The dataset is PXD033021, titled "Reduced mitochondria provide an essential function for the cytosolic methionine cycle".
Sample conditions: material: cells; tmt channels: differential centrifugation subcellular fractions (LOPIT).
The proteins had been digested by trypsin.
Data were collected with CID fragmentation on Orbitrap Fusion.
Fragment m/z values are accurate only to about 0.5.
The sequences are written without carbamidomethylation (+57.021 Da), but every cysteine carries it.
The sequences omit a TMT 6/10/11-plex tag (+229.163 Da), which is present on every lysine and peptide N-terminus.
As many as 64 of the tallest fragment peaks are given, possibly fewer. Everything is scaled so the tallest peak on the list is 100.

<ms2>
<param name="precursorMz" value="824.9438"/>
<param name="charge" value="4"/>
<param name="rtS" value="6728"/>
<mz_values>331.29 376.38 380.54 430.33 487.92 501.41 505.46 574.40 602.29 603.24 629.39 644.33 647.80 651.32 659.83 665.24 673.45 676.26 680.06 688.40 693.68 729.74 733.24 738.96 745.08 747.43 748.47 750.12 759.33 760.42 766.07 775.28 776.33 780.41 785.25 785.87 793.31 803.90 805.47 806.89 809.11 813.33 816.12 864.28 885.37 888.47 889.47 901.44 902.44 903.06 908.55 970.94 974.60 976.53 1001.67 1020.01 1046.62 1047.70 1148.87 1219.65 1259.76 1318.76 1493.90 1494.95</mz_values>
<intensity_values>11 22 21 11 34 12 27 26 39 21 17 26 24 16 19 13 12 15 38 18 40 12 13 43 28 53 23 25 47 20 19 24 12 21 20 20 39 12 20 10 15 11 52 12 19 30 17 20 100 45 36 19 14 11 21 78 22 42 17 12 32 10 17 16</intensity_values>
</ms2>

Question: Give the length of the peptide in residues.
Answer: It has 26 residues.

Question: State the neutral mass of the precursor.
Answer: The value is 3295.746 Da, the product of (m/z − 1.00728) and 4.

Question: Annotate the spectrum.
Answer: y1 +K (376.38) | y3 +VV (574.40) | y6 +RED (974.60) | y6^2 (487.92) | y9^2 +PAD (629.39) | y10^2 +Q (693.68) | y11^2 +L (750.12) | y14^2 +YAA (902.44) | y14^3 (602.29) | y15^2 +H (970.94) | y15^3 (647.80) | y16^2 +P (1020.01) | y16^3 (680.06) | y19^2 +GSN (1148.87) | y19^3 (766.07) | y20^3 +L (803.90) | y22^3 +ML (885.37) | b2 +AE (430.33) | b4 +VD (644.33) | b5 +M (775.28) | b6 +L (888.47) | b7 +L (1001.67) | b10 +GSN (1259.76) | b12 +PH (1493.90) | b23^3 (908.55) | a3 or b7^2 (501.41) | b14^2 or b22-H2O^3 (864.28) | b5 M+1 (776.33) | b6 M+1 (889.47) | b12 M+1 (1494.95)

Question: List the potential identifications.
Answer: AEVDMLLGSNPHYAALQPADREDVVK
Estimated confidence: 0.99
Not ruled out: nothing close

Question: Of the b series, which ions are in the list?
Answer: b2, b4, b5, b6, b7, b10, b12 and b23.